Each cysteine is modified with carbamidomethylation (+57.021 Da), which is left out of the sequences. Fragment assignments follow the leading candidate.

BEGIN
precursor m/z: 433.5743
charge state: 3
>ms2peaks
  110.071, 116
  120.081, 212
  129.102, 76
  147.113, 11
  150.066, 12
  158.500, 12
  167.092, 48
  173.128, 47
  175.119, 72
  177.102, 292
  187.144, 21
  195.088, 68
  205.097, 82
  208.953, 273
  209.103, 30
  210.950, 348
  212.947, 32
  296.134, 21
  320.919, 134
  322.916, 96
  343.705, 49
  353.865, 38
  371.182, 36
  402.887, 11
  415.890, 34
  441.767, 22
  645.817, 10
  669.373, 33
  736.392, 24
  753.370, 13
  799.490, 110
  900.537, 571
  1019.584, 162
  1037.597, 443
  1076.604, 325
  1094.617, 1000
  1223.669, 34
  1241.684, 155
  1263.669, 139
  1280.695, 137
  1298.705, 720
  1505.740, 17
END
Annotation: imm H 110.071 | imm F 120.081 | int(GH-CO) 167.092 | y1 175.119 | a2 177.102 | int(GH) 195.088 | b2 205.097 | int(GHT) 296.134 | y6++ 343.705 | y8-H2O++ 441.767 | y6-NH3 669.373 | y7 799.490 | y8 900.537 | y9-H2O 1019.584 | y9 1037.597 | y10-H2O 1076.604 | y10 1094.617 | y11-H2O 1223.669 | y11 1241.684 | p 1298.705
Call: GFGHTLGNALRR
Confidence in the match: near certain
Mods: none | Formula: C56H91N21O15 | Precursor error: +0.6 ppm | Share of listed intensity explained: 75% | Backbone bonds with an ion: 7 of 11 | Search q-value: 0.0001 | From protein: DNA-directed RNA polymerase subunit alpha (rpoA, P0A7Z6) | Residues: 34-45 | Protein's organism: Escherichia coli | Neutral mass: 1297.701 Da | Residues the ladder does not order: G7-R11

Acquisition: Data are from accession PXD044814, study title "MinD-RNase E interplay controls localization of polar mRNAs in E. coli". The sample analysed here came from Escherichia coli. Sample conditions: strain: chi1488 (minicell-producing); material: minicells (cell poles); extract: anti-GFP pull-down of MS2-GFP-bound RNA, on-bead tryptic digest. The protease here was trypsin. Acquisition was done on Q Exactive Plus. Processing: isotope clusters collapsed and converted to charge 1; other peaks left as measured.